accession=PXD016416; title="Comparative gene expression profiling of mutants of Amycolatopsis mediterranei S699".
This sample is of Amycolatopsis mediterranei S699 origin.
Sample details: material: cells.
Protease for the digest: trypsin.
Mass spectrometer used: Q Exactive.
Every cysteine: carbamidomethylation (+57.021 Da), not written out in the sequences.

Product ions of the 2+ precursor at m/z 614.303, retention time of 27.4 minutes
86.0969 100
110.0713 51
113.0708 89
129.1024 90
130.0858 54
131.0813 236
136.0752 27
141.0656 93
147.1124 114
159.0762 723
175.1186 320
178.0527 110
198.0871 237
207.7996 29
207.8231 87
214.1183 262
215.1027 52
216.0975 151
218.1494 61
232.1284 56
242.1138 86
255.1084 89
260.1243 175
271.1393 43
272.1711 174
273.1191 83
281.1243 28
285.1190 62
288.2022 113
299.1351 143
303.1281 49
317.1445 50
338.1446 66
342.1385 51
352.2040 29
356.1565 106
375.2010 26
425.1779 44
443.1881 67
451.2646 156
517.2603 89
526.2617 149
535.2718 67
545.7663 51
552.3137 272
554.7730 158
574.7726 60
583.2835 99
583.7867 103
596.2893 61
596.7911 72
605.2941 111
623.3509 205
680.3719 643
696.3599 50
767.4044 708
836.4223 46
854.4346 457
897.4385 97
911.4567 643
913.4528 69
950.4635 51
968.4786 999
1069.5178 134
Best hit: TGTGGSSGATYLR (very high)
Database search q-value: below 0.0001
Matched peaks:
968.4786,y10
159.0762,b2
767.4044,y7
911.4567,y9
680.3719,y6
854.4346,y8
175.1186,y1
552.3137,y4
198.0871,internal GTG-H2O
131.0813,a2
623.3509,y5
260.1243,b3
554.7730,y12-H2O++
451.2646,y3
216.0975,internal GTG
526.2617,y11-H2O++
299.1351,b4-H2O
1069.5178,y11
288.2022,y2
605.2941,precursor-H2O++
356.1565,b5-H2O
86.0969,imm L/I
141.0656,b2-H2O
242.1138,b3-H2O
273.1191,internal GTGG
535.2718,y11++
443.1881,b6-H2O
232.1284,a3
950.4635,y10-H2O
317.1445,b4
303.1281,internal TGGS
836.4223,y8-H2O
136.0752,imm Y
375.2010,y7-H2O++